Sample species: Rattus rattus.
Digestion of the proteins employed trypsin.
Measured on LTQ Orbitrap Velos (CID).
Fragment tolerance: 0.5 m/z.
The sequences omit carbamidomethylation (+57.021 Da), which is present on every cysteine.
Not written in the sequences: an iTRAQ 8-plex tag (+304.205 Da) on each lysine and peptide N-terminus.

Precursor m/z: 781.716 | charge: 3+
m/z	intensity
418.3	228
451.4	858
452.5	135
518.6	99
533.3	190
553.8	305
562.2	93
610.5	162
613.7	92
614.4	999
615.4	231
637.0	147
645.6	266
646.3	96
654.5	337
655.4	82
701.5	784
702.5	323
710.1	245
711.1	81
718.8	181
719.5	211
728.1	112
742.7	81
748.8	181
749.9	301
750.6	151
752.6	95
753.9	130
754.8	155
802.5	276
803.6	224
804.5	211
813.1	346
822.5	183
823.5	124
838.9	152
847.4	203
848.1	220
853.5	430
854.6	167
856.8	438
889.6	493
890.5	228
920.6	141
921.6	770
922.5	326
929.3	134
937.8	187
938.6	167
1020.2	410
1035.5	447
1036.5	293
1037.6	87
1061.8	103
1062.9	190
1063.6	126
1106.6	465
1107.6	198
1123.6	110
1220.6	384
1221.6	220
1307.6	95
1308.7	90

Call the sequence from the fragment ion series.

Precursor m/z = 781.716, charge = 3+, neutral mass = 2342.126 Da.

Starting from water plus a proton (19.018), the y series reads from the C-terminus:
y1 451.4: +432.4 = K(+304.21)
y2 614.4: +163.0 = Y
y3 701.5: +87.1 = S
y4 802.5: +101.0 = T
y5 889.6: +87.1 = S
y6 1036.5: +146.9 = possibly F, or M(+15.99)
y7 1123.6: +87.1 = S
How far from the last y ion to MH+? 1219.5 = a stretch that the mass alone does not identify

b ladder, starting at 1.007 for a proton, read from the N-terminus:
b1 418.3: +417.3 = L/I with the terminal +304.21
b2 533.3: +115.0 = D
b4 822.5: +289.2 = possibly C(+57.02) + E
b5 921.6: +99.1 = V
b6 1035.5: +113.9 = N
b7 1106.6: +71.1 = A
b8 1220.6: +114.0 = N
b9 1307.6: +87.0 = S

That gives LD<gap 289.2>VNANS<gap 146.9>STSYK; these steps do not settle the rest. I and L are not distinguished.

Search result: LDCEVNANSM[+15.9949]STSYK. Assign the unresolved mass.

Gap 289.2 -> C[+57.0215]E (289.073)
Gap 146.9 -> M[+15.9949] (147.035)
Total: 2342.134 Da calculated, 2342.126 Da from the precursor.

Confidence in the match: 99%
Peak assignments: 418.3 is b1 | 451.4 is y1 | 452.5 is y1 M+1 | 533.3 is b2 | 553.8 is b7 2+ | 562.2 is y7 2+ | 614.4 is y2 | 615.4 is y2 M+1 | 654.5 is b9 2+ | 701.5 is y3 | 702.5 is y3 M+1 | 728.1 is b10 2+ | 752.6 is y11-H2O 2+ | 802.5 is y4 | 813.1 is b12-H2O 2+ | 822.5 is b4 | 823.5 is b4 M+1 | 889.6 is y5 | 890.5 is y5 M+1 | 921.6 is b5 | 922.5 is b5 M+1 | 1035.5 is b6 | 1036.5 is y6 | 1037.6 is y6 M+1 | 1106.6 is b7 | 1107.6 is b7 M+1 | 1123.6 is y7 | 1220.6 is b8 | 1221.6 is b8 M+1 | 1307.6 is b9